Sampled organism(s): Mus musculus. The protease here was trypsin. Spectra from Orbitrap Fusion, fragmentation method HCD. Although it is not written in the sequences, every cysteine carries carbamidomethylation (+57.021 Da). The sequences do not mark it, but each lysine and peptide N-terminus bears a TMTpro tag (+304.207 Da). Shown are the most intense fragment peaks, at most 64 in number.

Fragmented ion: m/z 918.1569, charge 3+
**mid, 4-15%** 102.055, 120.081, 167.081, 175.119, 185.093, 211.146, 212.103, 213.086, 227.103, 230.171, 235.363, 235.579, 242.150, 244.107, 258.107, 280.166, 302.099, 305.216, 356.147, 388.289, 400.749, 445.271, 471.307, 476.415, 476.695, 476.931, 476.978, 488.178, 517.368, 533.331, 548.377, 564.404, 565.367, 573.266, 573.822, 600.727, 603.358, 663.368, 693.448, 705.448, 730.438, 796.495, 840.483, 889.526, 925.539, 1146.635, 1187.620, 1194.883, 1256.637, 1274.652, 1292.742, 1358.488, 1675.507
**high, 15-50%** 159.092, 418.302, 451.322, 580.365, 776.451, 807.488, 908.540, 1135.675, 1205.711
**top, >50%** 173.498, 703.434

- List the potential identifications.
  1) ILGDPEEESWSPSLTNLEK, probability 0.99

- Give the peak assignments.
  [(703.434, "b(4)"), (451.322, "y(1)"), (159.092, "W immonium"), (580.365, "y(2)"), (418.302, "b(1)"), (1205.711, "y(8)"), (908.540, "y(5)"), (807.488, "y(4)"), (693.448, "y(3)"), (1256.637, "b(9)-H2O"), (1187.620, "b(8)"), (305.216, "whole tag"), (356.147, "int PEE"), (1292.742, "y(9)"), (603.358, "y(8)^2"), (1274.652, "b(9)"), (102.055, "E immonium")]

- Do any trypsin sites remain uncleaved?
  Missed cleavages: none.

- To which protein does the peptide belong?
  Chromobox protein homolog 8 (Cbx8, Q9QXV1), residues 315 to 333 (not unique: other genes encoding it, 1).

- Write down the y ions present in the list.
  y1, y2, y3, y4, y5, y8 and y9.

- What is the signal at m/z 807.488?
  The m/z 807.488 peak is y(4), meaning the last 4 residues (NLEK), charge 1+.